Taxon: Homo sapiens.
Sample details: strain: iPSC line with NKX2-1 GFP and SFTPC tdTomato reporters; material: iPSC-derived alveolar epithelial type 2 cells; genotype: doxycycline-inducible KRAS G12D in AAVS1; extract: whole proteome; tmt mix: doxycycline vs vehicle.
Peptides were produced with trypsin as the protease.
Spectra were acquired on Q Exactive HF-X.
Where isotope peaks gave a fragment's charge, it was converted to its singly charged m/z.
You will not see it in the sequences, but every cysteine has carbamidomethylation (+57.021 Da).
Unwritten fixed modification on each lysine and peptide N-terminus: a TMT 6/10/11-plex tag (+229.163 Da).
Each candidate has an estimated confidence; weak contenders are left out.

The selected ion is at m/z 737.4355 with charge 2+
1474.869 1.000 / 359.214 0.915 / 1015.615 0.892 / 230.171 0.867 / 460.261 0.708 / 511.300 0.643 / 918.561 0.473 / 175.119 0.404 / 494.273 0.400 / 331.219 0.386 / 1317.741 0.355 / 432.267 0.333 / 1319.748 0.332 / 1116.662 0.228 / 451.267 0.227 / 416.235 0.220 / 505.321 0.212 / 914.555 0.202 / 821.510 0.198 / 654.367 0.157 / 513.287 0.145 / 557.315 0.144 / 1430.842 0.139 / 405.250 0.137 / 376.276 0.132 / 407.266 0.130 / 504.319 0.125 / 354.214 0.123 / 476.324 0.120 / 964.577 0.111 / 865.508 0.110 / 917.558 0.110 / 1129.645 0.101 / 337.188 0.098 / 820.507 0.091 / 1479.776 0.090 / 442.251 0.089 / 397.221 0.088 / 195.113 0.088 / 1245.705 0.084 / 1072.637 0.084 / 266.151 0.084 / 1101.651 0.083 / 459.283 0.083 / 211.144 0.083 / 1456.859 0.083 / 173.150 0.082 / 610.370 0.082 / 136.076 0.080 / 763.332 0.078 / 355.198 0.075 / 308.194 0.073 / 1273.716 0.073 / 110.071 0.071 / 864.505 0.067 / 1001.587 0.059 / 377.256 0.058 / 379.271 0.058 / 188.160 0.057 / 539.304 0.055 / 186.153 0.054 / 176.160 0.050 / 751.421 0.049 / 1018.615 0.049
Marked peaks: 175.119: y1 +R, 511.300: y5, 610.370: y6 +V, 820.507: y8 +PL, 917.558: y9 +P, 459.283: y9^2, 359.214: b1 +E, 460.261: b2 +T, 557.315: b3 +P, 654.367: b4 +P, 751.421: b5 +P, 864.505: b6 +L, 397.221: y4-17, 494.273: y5-17, 442.251: b2-18, 539.304: b3-18, 331.219: a1, 432.267: a2, 266.151: int. PPA, 337.188: int. PPAA, 405.250: int. PPPL, 407.266: int. PPLV, 504.319: int. PPPLV, 230.171: tag ion
Top candidate: ETPPPLVPPAAR, probability 99%
Modified residues: only the fixed ones; Elemental formula: C65[13C]4H113N16[15N]O18; Theoretical neutral mass: 1472.8554 Da; Intensity explained: 48%; Backbone bonds with an ion: 8 of 11; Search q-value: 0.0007; Species: Homo sapiens; Neutral mass: 1472.856 Da; Order not shown by the fragments: P8-A11